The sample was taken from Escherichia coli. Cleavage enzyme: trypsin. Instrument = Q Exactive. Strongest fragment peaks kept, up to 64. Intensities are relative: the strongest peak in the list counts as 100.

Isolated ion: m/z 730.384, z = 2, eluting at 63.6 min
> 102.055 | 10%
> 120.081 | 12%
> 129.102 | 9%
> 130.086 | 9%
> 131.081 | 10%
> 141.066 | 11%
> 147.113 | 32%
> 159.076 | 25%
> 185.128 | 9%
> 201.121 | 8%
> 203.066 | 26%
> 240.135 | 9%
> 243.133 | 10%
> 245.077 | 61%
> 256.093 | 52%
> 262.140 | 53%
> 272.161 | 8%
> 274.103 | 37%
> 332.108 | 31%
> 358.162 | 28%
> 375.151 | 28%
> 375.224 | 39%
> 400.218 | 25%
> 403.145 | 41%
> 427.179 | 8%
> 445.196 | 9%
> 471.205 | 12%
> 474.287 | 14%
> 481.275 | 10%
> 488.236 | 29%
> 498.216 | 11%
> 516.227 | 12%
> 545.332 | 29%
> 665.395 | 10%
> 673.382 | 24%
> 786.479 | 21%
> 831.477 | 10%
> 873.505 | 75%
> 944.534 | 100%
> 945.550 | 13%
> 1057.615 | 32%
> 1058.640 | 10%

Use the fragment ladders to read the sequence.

For the precursor at m/z 730.384 in charge state 2+, the neutral mass is 1458.753 Da.

In the y series, reading runs from the C-terminus and begins at water plus a proton (19.018):
y1 147.113: +128.095 = K
y2 262.140: +115.027 = D
y3 375.224: +113.084 = L/I
y4 474.287: +99.063 = V
y5 545.332: +71.045 = A
y6 673.382: +128.050 = Q
y7 786.479: +113.097 = L/I
y8 873.505: +87.026 = S
y9 944.534: +71.029 = A
y10 1057.615: +113.081 = L/I
From the end of the y ladder to the whole peptide (MH+): 402.15 = an unassigned stretch

We read the b series from the N-terminus, starting from a proton (1.007):
b2 159.076: +158.069 = a mass that would fit A + S, or G + T
b3 274.103: +115.027 = D
b4 403.145: +129.042 = E
b5 516.227: +113.082 = L/I

The steps fix [gap 158.069]DELASLQAVLDK, where a mass stands for residues that they leave open. Read L as L or I.

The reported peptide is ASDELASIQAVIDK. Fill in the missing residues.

Gap 158.069 -> AS (158.069)
Peptide mass: 1458.757 Da (calculated).

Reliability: 99%
Explained peaks: immonium E 102.055; y1-H2O 129.102; y1-NH3 130.086; a2 131.081; b2-H2O 141.066; y1 147.113; b2 159.076; internal-LA 185.128; internal-SI 201.121; internal-SD 203.066; internal-EL 243.133; internal-DE 245.077; b3-H2O 256.093; y2 262.140; internal-LAS 272.161; b3 274.103; internal-SDE 332.108; internal-DEL 358.162; a4 375.151; y3 375.224; internal-ASIQ 400.218; b4 403.145; internal-SDEL 445.196; y4 474.287; a5 488.236; b5-H2O 498.216; b5 516.227; y5 545.332; y6 673.382; y7 786.479; y8 873.505; y9 944.534; y10 1057.615